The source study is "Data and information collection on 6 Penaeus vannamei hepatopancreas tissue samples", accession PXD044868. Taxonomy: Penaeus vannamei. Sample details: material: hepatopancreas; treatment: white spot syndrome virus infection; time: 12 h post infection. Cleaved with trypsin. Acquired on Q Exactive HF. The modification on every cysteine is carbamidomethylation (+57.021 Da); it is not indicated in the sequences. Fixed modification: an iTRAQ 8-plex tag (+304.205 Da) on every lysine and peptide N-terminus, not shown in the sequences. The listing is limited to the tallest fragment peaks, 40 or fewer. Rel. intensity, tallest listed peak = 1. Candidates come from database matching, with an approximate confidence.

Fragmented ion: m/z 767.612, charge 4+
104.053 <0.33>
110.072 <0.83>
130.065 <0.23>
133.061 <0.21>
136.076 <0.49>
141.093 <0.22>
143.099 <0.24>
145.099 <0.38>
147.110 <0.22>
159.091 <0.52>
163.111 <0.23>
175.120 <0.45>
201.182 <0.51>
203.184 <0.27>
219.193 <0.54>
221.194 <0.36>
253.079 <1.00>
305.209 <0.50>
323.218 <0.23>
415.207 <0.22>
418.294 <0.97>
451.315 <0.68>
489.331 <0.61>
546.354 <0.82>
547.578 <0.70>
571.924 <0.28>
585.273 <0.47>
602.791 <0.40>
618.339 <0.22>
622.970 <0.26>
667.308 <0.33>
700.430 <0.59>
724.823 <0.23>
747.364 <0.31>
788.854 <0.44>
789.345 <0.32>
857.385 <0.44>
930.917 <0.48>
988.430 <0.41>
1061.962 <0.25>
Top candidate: LAGPGMNFDFHQDEARDDEGLWSR
Conf.: 99%
Explained intensity: 50% | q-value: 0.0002 | Protein's organism: Penaeus vannamei | Stretches of unproven order: P4-G5, M6-N7, A15-E19, G20-S23
Marked peaks:
mz,ion
418.29,b1
110.07,immonium H
546.35,b3
489.33,b2
700.43,b5
159.09,immonium W
930.92,y15^2+
175.12,y1
788.85,y13^2+
857.39,y14^2+
988.43,y16^2+
602.79,y10^2+
104.05,immonium M
667.31,y11^2+
571.92,y14^3+
1061.96,y17^2+
724.82,y12^2+
618.34,y5